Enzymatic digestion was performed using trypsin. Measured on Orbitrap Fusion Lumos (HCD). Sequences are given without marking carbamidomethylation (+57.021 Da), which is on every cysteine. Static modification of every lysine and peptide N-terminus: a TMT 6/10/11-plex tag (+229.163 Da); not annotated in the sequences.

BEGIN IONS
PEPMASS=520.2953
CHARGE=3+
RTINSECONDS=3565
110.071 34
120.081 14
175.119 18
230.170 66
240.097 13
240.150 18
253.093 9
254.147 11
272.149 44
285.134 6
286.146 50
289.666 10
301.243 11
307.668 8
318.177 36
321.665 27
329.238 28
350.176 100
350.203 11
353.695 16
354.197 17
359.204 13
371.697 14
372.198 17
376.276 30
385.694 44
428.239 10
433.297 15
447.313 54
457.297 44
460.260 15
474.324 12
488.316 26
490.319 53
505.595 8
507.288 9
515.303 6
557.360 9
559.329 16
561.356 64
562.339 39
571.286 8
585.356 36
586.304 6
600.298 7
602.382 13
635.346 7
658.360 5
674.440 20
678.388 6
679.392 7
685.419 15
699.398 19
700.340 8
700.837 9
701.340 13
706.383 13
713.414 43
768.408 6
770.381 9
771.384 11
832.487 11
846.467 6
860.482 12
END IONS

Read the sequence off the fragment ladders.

The precursor at m/z 520.2953, charge 3+, has a neutral mass of 1557.864 Da.

The y-ion series, read from the C-terminus, with a start of 19.018 (water plus a proton):
y1 376.276: +357.258 = K(+229.16)
y2 447.313: +71.037 = A
y3 562.339: +115.026 = D
y4 699.398: +137.059 = H
y5 846.467: +147.069 = F
Whole peptide (MH+) minus the last y ion: 712.40 = a gap of unknown composition

Starting from a proton (1.007), the b series reads from the N-terminus:
b1 329.238: +328.231 = V with the terminal +229.16
b2 457.297: +128.059 = Q
b3 585.356: +128.059 = Q
b4 713.414: +128.058 = Q
b5 860.482: +147.068 = F

Match: VQQQFHDAK, calculated mass 1557.867 Da.

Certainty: very strong
Assigned peaks:
110.071  H immonium
120.081  F immonium
230.170  cleaved tag
301.243  a1
329.238  b1
350.203  y4^2+
376.276  y1
447.313  y2
457.297  b2
557.360  a3
562.339  y3
585.356  b3
685.419  a4
699.398  y4
713.414  b4
832.487  a5
846.467  y5
860.482  b5
Likely also present: M[+15.9949]GHAGAIIAGGK [z=3] - y2 433.297, y3 490.319, y4 561.356, b3 571.286, y5 674.440, b6 770.381